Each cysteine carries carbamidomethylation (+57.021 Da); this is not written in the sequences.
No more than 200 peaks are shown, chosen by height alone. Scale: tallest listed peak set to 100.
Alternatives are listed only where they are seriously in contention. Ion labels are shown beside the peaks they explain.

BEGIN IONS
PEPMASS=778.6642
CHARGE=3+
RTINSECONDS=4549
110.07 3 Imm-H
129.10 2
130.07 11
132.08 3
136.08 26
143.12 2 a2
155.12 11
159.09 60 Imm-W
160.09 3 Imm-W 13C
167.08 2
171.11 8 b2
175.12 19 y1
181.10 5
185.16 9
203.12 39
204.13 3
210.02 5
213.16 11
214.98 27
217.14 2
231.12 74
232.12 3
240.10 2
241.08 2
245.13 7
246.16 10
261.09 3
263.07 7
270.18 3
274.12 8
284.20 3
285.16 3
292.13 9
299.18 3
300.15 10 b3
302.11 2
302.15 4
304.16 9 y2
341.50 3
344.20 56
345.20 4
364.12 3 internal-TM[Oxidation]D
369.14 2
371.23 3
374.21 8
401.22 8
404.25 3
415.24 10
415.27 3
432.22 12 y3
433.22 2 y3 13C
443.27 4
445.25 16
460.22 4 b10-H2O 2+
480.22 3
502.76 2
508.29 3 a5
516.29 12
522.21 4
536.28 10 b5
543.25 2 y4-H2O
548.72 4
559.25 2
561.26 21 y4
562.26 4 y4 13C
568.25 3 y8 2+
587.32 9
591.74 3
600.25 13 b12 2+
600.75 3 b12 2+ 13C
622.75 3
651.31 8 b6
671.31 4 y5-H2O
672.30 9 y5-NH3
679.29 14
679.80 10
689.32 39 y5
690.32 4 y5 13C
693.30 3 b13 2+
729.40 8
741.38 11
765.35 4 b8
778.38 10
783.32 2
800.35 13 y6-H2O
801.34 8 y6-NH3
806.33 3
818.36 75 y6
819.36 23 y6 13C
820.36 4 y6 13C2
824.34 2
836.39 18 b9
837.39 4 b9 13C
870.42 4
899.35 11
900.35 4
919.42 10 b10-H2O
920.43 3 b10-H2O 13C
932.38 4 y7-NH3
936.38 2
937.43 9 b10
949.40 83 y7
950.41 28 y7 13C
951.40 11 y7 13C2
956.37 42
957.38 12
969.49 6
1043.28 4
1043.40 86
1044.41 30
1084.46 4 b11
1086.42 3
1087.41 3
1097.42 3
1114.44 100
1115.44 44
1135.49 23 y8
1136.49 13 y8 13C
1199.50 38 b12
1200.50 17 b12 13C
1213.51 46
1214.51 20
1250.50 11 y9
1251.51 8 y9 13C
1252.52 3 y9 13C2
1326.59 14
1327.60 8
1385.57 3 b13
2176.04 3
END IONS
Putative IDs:
#1 IGEVHDGGATM[Oxidation]DWMEQEQER	0.99
Formula: C95H144N28O37S2
Monoisotopic mass: 2332.9689 Da
Error: +0.8 ppm
Intensity explained: 41%
Backbone bonds with an ion: 16 of 19
Neutral mass: 2332.971 Da

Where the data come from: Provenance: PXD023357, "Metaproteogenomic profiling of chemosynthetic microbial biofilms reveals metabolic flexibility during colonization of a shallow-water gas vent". Sample details: organism: microbial mat metagenome (Epsilon- and Gammaproteobacteria); material: filamentous microbial biofilm; setting: shallow-water marine gas vent, about 3 m depth; extract: total protein, Laemmli buffer and urea, in-gel trypsin digest; method: label-free nanoLC-MS/MS, C18, Q Exactive HF, data-dependent acquisition. Protease used: trypsin.